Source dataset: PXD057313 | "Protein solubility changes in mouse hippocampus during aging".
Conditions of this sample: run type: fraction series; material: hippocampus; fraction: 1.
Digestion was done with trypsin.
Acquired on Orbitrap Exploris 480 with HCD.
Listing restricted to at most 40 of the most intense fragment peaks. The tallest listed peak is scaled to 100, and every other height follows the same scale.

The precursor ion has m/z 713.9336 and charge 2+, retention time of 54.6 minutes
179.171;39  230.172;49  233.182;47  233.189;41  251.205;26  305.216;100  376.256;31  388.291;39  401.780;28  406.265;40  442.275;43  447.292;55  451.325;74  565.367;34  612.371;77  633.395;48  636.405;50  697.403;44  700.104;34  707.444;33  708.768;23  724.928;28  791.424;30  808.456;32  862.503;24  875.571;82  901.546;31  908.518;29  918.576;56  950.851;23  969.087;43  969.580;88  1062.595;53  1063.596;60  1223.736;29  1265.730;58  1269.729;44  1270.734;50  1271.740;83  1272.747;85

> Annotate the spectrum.
y1 +K[+304.2071] 451.325, y2 +N 565.367, y3 +A 636.405, y4 +A 707.444, y6 +NS 908.518, b1 +[+304.2071]-T 406.265, b3 +LN 633.395, b6 +SAA 862.503, intact tag 305.216

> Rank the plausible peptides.
#1 [+304.2071]-TLNSAANK[+304.2071], very strong, 99%